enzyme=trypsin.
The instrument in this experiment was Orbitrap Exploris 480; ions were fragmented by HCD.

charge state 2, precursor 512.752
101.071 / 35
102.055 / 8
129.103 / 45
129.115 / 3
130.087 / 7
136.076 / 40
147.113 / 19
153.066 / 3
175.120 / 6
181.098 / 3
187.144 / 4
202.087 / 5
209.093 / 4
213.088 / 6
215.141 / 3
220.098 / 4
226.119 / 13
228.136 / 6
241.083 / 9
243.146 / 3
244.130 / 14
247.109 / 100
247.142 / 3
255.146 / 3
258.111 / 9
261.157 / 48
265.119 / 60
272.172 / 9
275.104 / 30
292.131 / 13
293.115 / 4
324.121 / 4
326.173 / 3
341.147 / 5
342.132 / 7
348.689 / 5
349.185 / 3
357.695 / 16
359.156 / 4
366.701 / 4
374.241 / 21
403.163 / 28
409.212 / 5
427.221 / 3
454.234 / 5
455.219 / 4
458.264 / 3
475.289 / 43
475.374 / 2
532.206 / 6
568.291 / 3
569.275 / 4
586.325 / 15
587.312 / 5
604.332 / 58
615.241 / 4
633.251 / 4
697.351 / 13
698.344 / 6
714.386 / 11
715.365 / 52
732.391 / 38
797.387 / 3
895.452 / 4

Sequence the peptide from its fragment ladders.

A precursor at m/z 512.752 with charge 2+ means a neutral mass of 1023.489 Da.

The y ions, taken from the C-terminus, build up from water plus a proton (19.018):
y1 147.113: +128.095 = K
y2 261.157: +114.044 = N
y3 374.241: +113.084 = L/I
y4 475.289: +101.048 = T
y5 604.332: +129.043 = E
y6 732.391: +128.059 = Q
y7 895.452: +163.061 = Y
MH+ exceeds the last y ion by 129.04, corresponding to E

EYQETLNK matches; calculated mass 1023.487 Da. The masses do not tell L from I, so that choice is not read from the ladders.

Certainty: high
Fragment annotation: a2 265.119; y5 604.332; y6-NH3 715.365; y2 261.157; y1-H2O 129.103; y4 475.289; Imm-Y 136.076; y6 732.391; Imm-Q 101.071; b2-H2O 275.104; b3-H2O 403.163; y3 374.241; y1 147.113; y6-H2O²⁺ 357.695; y5-H2O 586.325; y2-NH3 244.130; internal YQ 292.131; y6-H2O 714.386; internal QE 258.111; a1 102.055; y1-NH3 130.087; b4-H2O 532.206; internal LN 228.136; internal QET-H2O 341.147; b2 293.115; y7 895.452; b5-H2O 633.251; y6²⁺ 366.701; internal QET 359.156; internal TL-CO 187.144; y2-H2O 243.146; internal TL 215.141; y4-NH3 458.264